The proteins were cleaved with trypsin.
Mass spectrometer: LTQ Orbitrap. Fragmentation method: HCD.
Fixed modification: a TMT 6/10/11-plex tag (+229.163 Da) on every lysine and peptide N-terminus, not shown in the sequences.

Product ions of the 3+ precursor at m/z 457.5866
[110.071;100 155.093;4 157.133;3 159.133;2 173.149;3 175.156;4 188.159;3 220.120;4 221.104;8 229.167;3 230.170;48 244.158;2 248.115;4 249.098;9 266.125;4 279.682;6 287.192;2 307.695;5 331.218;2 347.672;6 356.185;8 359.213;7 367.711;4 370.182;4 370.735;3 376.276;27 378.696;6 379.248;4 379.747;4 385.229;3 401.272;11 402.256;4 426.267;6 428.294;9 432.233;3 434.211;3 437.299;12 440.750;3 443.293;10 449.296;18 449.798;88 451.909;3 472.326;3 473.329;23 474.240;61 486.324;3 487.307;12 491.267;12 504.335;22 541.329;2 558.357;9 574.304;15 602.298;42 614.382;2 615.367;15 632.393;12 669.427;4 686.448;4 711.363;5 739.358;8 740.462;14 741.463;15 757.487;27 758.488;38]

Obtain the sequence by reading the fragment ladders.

Taking the precursor at m/z 457.5866 with its charge of 3+, we get a neutral mass of 1369.738 Da.

The y series is read from the C-terminus and starts from water plus a proton (19.018):
y1 376.276: +357.258 = K(+229.16)
y2 504.335: +128.059 = Q
y3 632.393: +128.058 = Q
From the last y ion to the whole peptide (MH+): 738.35 = a gap (residues unknown)

b series read N-terminus first; origin at a proton (1.007):
b1 359.213: +358.206 = E with the terminal +229.16
b2 474.240: +115.027 = D
b3 602.298: +128.058 = Q
b4 739.358: +137.060 = H
Whole peptide (MH+, less water) minus the last b ion: 613.38 = a gap (residues unknown)

So the match is EDQHQQK, and its mass works out to 1369.736 Da.

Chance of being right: 0.99
Interpreted peaks:
110.071	imm H
230.170	tag ion
244.158	y2-NH3 2+
266.125	int. QH
331.218	a1
359.213	b1
370.182	b4 2+
376.276	y1
385.229	y4 2+
434.211	b5 2+
440.750	y5-NH3 2+
451.909	parent-NH3 3+
474.240	b2
486.324	y2-H2O
487.307	y2-NH3
504.335	y2
574.304	a3
602.298	b3
614.382	y3-H2O
615.367	y3-NH3
632.393	y3
711.363	a4
739.358	b4